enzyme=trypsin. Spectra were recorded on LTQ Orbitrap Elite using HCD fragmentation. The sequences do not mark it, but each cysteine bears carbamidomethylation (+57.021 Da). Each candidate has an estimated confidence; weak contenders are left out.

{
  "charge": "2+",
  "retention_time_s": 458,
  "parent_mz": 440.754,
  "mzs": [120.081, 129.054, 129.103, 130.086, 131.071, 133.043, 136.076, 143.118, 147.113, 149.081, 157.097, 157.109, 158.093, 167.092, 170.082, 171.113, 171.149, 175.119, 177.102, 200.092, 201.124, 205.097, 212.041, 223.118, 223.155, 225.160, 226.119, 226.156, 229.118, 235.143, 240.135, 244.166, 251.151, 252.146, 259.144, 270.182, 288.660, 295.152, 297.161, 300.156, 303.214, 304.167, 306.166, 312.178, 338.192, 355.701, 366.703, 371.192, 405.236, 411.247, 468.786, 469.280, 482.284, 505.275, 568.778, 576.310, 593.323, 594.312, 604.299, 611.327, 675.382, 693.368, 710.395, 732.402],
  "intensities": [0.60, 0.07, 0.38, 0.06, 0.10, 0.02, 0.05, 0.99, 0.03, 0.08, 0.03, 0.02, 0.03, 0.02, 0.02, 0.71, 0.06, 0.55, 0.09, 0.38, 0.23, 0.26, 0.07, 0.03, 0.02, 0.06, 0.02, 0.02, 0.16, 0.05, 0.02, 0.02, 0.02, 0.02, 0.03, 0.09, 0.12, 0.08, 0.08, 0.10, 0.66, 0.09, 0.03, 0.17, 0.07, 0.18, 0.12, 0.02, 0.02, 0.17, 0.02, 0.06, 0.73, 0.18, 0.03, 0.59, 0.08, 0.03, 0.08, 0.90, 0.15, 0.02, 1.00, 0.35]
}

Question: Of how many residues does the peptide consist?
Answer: 8 residues.

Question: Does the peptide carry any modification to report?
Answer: Nope.

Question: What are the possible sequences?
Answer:
1. AVVEAVHR [0.99]

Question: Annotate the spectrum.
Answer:
143.118 → a(2)
157.109 → y(1)-H2O
158.093 → y(1)-NH3
171.113 → b(2)
175.119 → y(1)
201.124 → int. VE-CO
229.118 → int. VE
270.182 → b(3)
295.152 → y(2)-NH3
297.161 → y(5)-H2O++
300.156 → int. VEA
306.166 → y(5)++
312.178 → y(2)
355.701 → y(6)++
405.236 → y(7)++
411.247 → y(3)
482.284 → y(4)
593.323 → y(5)-H2O
611.327 → y(5)
693.368 → y(6)-NH3
710.395 → y(6)

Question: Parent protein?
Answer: Nonsense-mediated mRNA decay factor SMG5 (Smg5, Q6ZPY2), residues 26 to 33.

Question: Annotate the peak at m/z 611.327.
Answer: At m/z 611.327: y(5), corresponding to the last 5 residues (EAVHR), charge 1+.

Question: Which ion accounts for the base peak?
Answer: The annotation at m/z 710.395 is y(6), which stands for the last 6 residues (VEAVHR), charge 1+.

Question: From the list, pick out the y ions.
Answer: y1, y2, y3, y4, y5, y6 and y7.